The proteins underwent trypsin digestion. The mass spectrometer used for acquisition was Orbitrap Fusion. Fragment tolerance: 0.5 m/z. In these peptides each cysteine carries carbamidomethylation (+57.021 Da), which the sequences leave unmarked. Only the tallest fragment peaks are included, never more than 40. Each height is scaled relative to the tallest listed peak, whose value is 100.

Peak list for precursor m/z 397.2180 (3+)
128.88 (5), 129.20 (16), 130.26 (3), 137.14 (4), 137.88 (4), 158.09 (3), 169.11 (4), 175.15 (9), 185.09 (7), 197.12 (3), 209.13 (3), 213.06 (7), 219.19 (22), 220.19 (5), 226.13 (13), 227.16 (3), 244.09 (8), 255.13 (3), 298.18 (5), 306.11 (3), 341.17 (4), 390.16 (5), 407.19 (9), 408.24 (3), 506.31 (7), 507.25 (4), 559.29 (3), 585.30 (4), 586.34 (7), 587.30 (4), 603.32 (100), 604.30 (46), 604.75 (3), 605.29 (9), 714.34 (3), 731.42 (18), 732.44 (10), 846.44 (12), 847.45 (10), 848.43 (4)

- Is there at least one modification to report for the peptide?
  None to report.

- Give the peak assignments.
  175.15: y1, 306.11: y2, 407.19: y3, 506.31: y4, 603.32: y5, 731.42: y6, 846.44: y7, 158.09: y1-NH3, 390.16: y3-NH3, 585.30: y5-H2O, 586.34: y5-NH3, 219.19: a2, 408.24: y3 isotope, 604.30: y5 isotope, 732.44: y6 isotope

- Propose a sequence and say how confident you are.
  VFPDKPVTMR (confidence 0.99)

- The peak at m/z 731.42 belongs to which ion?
  The peak at m/z 731.42 belongs to y6, i.e. the last 6 residues (KPVTMR), charge 1+.

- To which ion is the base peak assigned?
  m/z 603.32 represents y5, namely the last 5 residues (PVTMR), charge 1+.

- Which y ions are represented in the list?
  y1, y2, y3, y4, y5, y6 and y7.